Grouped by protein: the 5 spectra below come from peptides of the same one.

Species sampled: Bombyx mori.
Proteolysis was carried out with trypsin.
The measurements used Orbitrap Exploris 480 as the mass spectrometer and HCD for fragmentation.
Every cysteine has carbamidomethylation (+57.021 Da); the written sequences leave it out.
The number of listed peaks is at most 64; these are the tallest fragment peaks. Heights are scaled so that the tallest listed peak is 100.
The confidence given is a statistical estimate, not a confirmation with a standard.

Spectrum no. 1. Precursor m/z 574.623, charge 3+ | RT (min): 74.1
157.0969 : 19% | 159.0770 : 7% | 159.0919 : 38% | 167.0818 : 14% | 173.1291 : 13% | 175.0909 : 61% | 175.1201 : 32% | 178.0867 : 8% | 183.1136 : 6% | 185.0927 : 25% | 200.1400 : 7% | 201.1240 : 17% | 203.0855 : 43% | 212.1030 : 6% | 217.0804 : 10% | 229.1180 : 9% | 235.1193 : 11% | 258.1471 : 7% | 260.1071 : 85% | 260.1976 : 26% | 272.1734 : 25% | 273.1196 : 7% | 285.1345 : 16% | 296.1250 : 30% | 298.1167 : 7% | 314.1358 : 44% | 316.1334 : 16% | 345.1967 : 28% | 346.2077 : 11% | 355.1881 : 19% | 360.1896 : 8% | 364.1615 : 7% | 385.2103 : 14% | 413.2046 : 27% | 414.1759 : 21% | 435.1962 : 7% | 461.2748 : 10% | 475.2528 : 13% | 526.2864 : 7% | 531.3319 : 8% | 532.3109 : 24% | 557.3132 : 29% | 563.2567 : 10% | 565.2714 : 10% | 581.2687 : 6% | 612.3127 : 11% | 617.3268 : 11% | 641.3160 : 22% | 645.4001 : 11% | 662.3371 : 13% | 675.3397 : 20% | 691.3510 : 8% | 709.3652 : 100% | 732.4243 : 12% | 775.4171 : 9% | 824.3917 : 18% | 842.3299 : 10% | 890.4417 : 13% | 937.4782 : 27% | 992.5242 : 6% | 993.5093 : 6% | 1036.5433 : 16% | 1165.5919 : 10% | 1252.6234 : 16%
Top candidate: AMGIPSEVLDPHEAQK
Confidence in the match: 0.99
Explained peaks: 175.0909: a2, 203.0855: b2, 258.1471: y2-NH3, 260.1071: b3, 296.1250: int PSE-H2O, 314.1358: int PSE, 346.2077: y3, 355.1881: y6++, 364.1615: int PHE, 413.2046: int PSEV, 475.2528: y4, 526.2864: int PSEVL, 563.2567: int PHEAQ, 612.3127: y5, 641.3160: int PSEVLD, 675.3397: y12++, 691.3510: y6-H2O, 709.3652: y6, 824.3917: y7, 937.4782: y8, 1036.5433: y9, 1165.5919: y10, 1252.6234: y11

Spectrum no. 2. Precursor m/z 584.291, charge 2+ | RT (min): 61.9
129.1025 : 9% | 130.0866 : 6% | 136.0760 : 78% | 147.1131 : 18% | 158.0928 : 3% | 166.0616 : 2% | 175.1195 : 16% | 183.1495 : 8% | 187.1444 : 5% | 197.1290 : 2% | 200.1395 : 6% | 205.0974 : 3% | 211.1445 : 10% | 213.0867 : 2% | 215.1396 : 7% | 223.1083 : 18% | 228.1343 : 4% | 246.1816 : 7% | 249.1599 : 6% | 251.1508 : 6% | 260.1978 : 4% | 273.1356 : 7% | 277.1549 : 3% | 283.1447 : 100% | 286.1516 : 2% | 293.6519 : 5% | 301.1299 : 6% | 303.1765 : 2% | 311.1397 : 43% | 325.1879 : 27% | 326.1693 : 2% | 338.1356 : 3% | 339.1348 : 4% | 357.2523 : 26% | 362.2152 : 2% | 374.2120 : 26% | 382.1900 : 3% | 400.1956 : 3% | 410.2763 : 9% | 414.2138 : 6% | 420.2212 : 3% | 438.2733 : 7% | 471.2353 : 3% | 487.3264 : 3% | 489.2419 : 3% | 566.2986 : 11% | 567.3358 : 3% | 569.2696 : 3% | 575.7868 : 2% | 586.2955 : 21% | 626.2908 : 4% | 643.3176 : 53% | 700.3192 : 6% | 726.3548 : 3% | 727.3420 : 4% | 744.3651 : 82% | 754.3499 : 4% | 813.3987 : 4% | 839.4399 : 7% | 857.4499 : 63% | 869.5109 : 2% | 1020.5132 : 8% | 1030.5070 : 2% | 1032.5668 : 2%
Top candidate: FYLTGPDAQR
Confidence in the match: 0.99
Explained peaks: 136.0760: Imm-Y, 158.0928: y1-NH3, 175.1195: y1, 187.1444: int LT-CO, 197.1290: int LT-H2O, 213.0867: int PD, 215.1396: int LT, 249.1599: int YL-CO, 277.1549: int YL, 283.1447: a2, 286.1516: y2-NH3, 293.6519: y5++, 303.1765: y2, 311.1397: b2, 374.2120: y3, 420.2212: y8-H2O++, 471.2353: y4-H2O, 489.2419: y4, 569.2696: y5-NH3, 575.7868: prec-NH3++, 586.2955: y5, 626.2908: y6-NH3, 643.3176: y6, 726.3548: y7-H2O, 727.3420: y7-NH3, 744.3651: y7, 839.4399: y8-H2O, 857.4499: y8, 1020.5132: y9

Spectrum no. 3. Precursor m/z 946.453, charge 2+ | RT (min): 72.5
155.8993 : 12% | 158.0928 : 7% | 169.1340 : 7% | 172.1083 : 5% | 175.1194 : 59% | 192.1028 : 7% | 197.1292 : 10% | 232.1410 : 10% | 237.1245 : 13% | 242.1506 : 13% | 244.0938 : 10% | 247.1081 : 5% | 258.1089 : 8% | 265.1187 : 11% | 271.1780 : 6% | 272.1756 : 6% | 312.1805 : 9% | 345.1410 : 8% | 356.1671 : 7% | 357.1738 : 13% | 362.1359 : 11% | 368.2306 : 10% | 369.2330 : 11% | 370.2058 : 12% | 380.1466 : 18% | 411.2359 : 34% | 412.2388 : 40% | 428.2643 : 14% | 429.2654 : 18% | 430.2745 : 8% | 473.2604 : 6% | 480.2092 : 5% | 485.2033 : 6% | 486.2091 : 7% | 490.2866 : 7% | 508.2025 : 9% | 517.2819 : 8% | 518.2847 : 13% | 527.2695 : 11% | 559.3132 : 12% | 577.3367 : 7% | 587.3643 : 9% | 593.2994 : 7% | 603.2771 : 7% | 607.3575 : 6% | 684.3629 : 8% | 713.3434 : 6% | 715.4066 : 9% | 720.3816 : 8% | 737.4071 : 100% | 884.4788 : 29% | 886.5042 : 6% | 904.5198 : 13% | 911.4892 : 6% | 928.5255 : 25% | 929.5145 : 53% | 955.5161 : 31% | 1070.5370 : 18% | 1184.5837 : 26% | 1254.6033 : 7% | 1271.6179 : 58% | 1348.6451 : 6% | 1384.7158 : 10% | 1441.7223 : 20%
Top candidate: YTDAGLSNDAFPLNTHR
Confidence in the match: 0.99
Explained peaks: 158.0928: y1-NH3, 175.1194: y1, 237.1245: a2, 242.1506: int AGL, 244.0938: int DAG, 247.1081: b2-H2O, 265.1187: b2, 312.1805: y2, 345.1410: int TDAG, 362.1359: b3-H2O, 380.1466: b3, 480.2092: a5, 508.2025: b5, 527.2695: y4, 603.2771: b6-H2O, 720.3816: y6-NH3, 737.4071: y6, 884.4788: y7, 955.5161: y8, 1070.5370: y9, 1184.5837: y10, 1271.6179: y11, 1441.7223: y13

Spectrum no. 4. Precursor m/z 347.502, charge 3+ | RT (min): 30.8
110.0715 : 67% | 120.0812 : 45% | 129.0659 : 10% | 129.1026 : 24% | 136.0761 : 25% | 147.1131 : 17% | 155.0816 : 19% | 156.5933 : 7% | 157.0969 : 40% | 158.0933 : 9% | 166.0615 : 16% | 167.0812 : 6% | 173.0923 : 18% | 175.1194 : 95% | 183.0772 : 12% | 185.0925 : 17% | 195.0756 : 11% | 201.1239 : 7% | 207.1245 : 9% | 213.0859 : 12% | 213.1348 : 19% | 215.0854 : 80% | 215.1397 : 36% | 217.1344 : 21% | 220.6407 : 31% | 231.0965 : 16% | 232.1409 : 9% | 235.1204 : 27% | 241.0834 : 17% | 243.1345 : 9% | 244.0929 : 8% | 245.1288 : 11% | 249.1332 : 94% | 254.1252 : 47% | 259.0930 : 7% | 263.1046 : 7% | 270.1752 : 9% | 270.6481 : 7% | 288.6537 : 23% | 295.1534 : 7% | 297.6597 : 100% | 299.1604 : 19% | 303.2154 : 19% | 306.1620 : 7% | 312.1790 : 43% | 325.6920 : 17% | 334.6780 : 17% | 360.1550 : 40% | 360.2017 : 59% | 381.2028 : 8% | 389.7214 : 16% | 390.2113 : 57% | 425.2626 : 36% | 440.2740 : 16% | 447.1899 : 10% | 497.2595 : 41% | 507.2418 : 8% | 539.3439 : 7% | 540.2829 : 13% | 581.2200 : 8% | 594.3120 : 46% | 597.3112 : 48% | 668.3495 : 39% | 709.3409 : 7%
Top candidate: SPFDPHGQR
Confidence in the match: 0.99
Explained peaks: 110.0715: Imm-H, 120.0812: Imm-F, 157.0969: a2, 158.0933: y1-NH3, 167.0812: b2-H2O, 175.1194: y1, 185.0925: b2, 249.1332: y4++, 297.6597: y5++, 360.1550: int PFD, 360.2017: y3, 447.1899: b4, 497.2595: y4, 594.3120: y5, 709.3409: y6

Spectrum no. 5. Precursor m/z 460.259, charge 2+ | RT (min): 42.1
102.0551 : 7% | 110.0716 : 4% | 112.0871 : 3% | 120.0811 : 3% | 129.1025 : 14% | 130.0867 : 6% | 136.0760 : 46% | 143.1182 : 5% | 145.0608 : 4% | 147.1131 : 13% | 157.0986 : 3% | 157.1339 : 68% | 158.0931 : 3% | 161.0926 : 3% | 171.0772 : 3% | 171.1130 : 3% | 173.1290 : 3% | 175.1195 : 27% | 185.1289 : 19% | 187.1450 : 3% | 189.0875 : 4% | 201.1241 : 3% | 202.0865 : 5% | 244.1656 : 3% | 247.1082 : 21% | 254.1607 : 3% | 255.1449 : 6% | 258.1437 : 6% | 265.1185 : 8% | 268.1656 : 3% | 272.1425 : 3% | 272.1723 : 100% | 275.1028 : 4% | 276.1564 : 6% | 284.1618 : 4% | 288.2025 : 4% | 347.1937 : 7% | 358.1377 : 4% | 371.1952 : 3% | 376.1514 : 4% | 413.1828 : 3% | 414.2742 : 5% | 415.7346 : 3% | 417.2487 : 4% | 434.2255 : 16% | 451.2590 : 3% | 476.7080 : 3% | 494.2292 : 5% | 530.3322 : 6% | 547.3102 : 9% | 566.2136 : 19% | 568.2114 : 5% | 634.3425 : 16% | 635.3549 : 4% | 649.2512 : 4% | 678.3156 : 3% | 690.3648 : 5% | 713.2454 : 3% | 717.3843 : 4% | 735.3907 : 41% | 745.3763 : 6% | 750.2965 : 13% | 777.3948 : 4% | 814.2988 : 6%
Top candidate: ALTSLSAEK
Confidence in the match: 0.99
Explained peaks: 102.0551: Imm-E, 129.1025: y1-H2O, 130.0867: y1-NH3, 147.1131: y1, 157.1339: a2, 185.1289: b2, 258.1437: y2-H2O, 268.1656: b3-H2O, 276.1564: y2, 347.1937: y3, 415.7346: y8-H2O++, 434.2255: y4, 451.2590: prec-H2O++, 547.3102: y5, 634.3425: y6, 717.3843: y7-H2O, 735.3907: y7
Probably mixed in: SGSCIELR, 2+, precursor 461.22. Ions: 145.0608: b2, 175.1195: y1, 288.2025: y2, 417.2487: y3, 530.3322: y4, 690.3648: y5, 777.3948: y6

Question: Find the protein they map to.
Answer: Sarcosine dehydrogenase, mitochondrial (A0A8R2AUL4).

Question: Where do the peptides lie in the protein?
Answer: AMGIPSEVLDPHEAQK (145-160), FYLTGPDAQR (551-560), YTDAGLSNDAFPLNTHR (668-684), ALTSLSAEK (744-752), SPFDPHGQR (879-887).

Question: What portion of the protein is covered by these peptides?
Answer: Together they cover 61 out of 916 residues (7%).